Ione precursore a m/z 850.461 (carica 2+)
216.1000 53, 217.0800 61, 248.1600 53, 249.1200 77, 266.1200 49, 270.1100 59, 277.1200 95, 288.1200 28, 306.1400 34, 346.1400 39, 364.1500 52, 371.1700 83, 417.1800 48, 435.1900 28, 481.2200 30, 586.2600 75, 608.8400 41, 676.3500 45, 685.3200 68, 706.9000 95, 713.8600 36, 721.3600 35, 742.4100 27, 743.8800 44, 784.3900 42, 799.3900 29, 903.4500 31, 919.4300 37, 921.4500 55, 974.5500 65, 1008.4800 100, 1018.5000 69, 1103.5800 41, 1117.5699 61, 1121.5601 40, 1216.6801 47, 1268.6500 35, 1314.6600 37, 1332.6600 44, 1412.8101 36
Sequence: DTAPVLEGLKGEEITK (confidence 0.90)
Modifications: none | Monoisotopic mass: 1698.9040 Da | Explained intensity: 30% | Bonds covered: 7 of 15 | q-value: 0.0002 | Species: Rattus norvegicus | Order taken from the database: D1-T2, P4-V5, G8-K10, G11-I14, T15-K16
Peak labels:
| m/z | ion |
|---|---|
| 248.16 | y2 |
| 676.35 | y6 |
| 974.55 | y9 |
| 1103.58 | y10 |
| 1216.68 | y11 |
| 608.84 | y11++ |
| 1412.81 | y13 |
| 706.90 | y13++ |
| 742.41 | y14++ |
| 217.08 | b2 |
| 288.12 | b3 |
| 270.11 | b3-H2O |

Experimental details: Species: Rattus norvegicus. The protein sample was treated with trypsin for digestion. The spectra were recorded on Q Exactive HF-X.